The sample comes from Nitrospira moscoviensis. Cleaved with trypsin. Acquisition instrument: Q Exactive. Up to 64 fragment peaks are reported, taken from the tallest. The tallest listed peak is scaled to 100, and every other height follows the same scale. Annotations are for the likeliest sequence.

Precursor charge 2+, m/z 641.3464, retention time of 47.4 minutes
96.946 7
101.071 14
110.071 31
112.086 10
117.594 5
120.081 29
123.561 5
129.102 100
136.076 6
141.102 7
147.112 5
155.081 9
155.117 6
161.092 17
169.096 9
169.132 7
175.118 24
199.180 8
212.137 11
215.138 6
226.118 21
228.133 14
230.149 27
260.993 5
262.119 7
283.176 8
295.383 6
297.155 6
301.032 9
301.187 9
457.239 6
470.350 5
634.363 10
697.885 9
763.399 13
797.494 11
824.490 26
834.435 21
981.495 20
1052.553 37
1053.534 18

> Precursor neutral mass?
1280.678 Da. Working: subtract the proton mass 1.00728 from the m/z, then multiply by 2.

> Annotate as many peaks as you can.
| m/z | ion |
|---|---|
| 101.071 | Q immonium |
| 112.086 | R-NH3 immonium |
| 120.081 | F immonium |
| 175.118 | y1 |
| 212.137 | b2-H2O |
| 230.149 | b2 |
| 283.176 | b3-H2O |
| 301.187 | b3 |
| 634.363 | y5 |
| 763.399 | y6 |
| 834.435 | y7 |
| 1052.553 | y9 |

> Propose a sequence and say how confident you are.
TKAFAEAFLQR
Estimated probability: 99%

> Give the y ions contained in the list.
y1, y5, y6, y7 and y9.

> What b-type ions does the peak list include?
b2 and b3.

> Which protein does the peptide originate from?
Uncharacterized protein (NITMOv2_1458, A0A0K2GAB3), residues 244 to 254.